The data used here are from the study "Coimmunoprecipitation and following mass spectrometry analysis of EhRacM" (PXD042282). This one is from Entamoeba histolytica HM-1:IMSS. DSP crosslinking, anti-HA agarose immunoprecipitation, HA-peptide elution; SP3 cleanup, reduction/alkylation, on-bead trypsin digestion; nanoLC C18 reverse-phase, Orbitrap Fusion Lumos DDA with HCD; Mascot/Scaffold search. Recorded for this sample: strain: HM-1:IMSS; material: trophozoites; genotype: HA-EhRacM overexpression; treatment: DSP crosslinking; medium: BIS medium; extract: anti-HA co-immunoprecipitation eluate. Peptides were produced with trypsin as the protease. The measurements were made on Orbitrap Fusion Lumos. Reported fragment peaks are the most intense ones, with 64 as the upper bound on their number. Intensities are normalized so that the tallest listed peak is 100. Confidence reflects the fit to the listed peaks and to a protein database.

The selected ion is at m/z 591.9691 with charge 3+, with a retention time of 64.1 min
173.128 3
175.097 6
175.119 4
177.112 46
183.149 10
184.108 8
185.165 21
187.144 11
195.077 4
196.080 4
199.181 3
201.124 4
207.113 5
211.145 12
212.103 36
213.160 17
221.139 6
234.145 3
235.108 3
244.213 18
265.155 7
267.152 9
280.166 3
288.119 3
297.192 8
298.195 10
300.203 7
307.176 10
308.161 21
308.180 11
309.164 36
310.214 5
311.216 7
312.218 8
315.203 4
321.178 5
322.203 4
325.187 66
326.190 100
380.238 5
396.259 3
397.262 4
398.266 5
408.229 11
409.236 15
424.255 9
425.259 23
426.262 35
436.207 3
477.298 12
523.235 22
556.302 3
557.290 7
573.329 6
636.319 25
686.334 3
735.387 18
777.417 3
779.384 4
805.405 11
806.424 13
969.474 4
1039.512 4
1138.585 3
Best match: FKEISEAYAVLSDSSK [0.90]
Modifications: none | Elemental formula: C79H124N18O28 | Bond coverage: 8 of 15 | From protein: DnaJ family protein (EHI_151260, C4LSG9) | Protein positions: 48-63 | Measured neutral mass: 1772.885 Da | Stretches of unproven order: F1-A7, S15-K16
Fragment assignments:
234.145 → y2
321.178 → y3
436.207 → y4
523.235 → y5
636.319 → y6
735.387 → y7
777.417 → a7
805.405 → b7
806.424 → y8
969.474 → y9
1039.512 → b9
1138.585 → b10